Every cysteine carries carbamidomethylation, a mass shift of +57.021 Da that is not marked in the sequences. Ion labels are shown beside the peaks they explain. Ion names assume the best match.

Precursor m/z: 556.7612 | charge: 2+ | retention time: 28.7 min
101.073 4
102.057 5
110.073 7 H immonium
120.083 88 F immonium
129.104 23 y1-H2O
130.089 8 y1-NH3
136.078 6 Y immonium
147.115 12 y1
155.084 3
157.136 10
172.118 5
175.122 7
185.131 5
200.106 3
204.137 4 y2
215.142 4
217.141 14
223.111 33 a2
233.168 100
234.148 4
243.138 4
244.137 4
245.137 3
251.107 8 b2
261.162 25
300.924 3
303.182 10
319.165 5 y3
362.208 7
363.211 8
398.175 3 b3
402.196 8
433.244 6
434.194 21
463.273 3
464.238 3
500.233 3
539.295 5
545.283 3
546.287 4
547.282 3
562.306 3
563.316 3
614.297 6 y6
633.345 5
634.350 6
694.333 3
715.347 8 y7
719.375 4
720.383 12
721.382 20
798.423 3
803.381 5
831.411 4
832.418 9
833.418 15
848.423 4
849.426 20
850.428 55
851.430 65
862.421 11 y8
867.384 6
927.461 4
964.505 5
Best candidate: SYFTGTHN[Deamidated]GK
Assignment confidence: 0.70
Lower-ranked matches: other 0.30
Precursor neutral mass: 1111.508 Da

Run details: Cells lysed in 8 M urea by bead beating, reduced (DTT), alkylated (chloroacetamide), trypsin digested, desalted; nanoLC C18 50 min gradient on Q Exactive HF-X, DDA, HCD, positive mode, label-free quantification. Experimental condition: material: bacterial cells; medium: meat simulation medium; time: exponential growth phase. For digestion, trypsin was used. Setup: Q Exactive HF-X, HCD.